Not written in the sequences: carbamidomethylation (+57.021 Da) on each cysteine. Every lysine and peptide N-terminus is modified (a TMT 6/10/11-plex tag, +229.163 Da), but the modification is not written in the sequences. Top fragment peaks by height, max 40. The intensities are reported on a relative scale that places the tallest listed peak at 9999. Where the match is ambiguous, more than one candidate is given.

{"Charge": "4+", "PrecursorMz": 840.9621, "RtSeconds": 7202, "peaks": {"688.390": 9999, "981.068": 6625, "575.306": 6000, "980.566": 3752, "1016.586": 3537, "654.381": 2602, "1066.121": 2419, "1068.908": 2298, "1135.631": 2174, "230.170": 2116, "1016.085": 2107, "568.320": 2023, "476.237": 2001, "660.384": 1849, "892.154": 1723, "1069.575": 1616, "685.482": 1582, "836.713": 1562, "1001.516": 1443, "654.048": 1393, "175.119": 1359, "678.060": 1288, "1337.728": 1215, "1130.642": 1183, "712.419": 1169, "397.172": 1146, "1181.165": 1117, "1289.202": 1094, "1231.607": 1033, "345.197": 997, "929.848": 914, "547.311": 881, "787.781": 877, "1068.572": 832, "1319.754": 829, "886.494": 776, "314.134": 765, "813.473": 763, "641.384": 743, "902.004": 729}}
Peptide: DMVLPTDTEVAPAKDAIPFKETER
Chance of being right: 0.99
Competing matches: none
Mods: only the fixed ones; Calculated mass: 3359.8255 Da; Precursor mass error: -1.9 ppm; Bonds covered: 12 of 23
Ions assigned: y1 = 175.119, tag ion = 230.170, internal PTD = 314.134, b1 = 345.197, b2 = 476.237, a3 = 547.311, y7++ = 568.320, b3 = 575.306, internal PAKD = 641.384, y13+++ = 654.048, y13+++ M+1 = 654.381, y9++ = 660.384, b4 = 688.390, internal PAKDA = 712.419, p-NH3++++ = 836.713, b6 = 886.494, y13++ = 980.566, y13++ M+1 = 981.068, b7 = 1001.516, y14++ = 1016.085, y14++ M+1 = 1016.586, y7 = 1135.631, b9 = 1231.607, y9 = 1319.754

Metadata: Biological source: Felis catus. Sample details: material: kidney medulla. Protease: trypsin. Acquired on Orbitrap Fusion Lumos.